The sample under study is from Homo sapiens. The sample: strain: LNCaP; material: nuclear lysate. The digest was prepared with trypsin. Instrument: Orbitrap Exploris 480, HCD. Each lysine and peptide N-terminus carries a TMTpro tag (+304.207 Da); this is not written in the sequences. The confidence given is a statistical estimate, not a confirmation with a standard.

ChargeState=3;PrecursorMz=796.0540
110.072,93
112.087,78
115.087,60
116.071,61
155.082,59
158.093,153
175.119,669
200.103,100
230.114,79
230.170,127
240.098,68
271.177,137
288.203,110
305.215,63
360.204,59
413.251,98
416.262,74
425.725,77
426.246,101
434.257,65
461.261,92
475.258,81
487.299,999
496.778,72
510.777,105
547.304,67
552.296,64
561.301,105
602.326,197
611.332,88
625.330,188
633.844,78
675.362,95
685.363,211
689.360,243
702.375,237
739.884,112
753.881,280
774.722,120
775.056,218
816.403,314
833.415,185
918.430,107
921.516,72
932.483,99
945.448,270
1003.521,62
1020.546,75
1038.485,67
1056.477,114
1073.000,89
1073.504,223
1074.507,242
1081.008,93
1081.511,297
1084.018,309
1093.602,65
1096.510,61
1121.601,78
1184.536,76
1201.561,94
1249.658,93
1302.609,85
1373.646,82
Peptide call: EREMVATQQEM(+15.99)MDAQLR, 60%; EREMVATQQEMM(+15.99)DAQLR, 35%
Localization is not certain.
Protein: NADH dehydrogenase [ubiquinone] 1 beta subcomplex subunit 7 (NDUFB7, P17568); Protein positions: 36-52; Species: Homo sapiens
Labelled peaks (top candidate): 487.299 -> y4; 175.119 -> y1; 816.403 -> y7-CH4SO; 753.881 -> b10++; 945.448 -> y8-CH4SO; 689.360 -> b9++; 1074.507 -> y9-CH4SO isotope; 702.375 -> b3-NH3; 1073.504 -> y9-CH4SO; 775.056 -> prec-CH4SO+++ isotope; 602.326 -> y5; 625.330 -> b8++; 833.415 -> b4-NH3; 158.093 -> y1-NH3; 271.177 -> y2-NH3; 774.722 -> prec-CH4SO+++; 288.203 -> y2; 510.777 -> b6++; 561.301 -> b7++; 200.103 -> int(AQ); 932.483 -> b5-NH3; 1201.561 -> y10-CH4SO; 1249.658 -> b8; 1302.609 -> y11-CH4SO; 1373.646 -> y12-CH4SO; 475.258 -> b5++; 230.114 -> int(TQ); 112.087 -> R-NH3 immonium; 1121.601 -> b7; 425.725 -> b4++; 1020.546 -> b6; 416.262 -> y3; 434.257 -> b1; 1093.602 -> a7; 552.296 -> b7-H2O++; 305.215 -> whole tag; 1003.521 -> b6-NH3; 360.204 -> b3++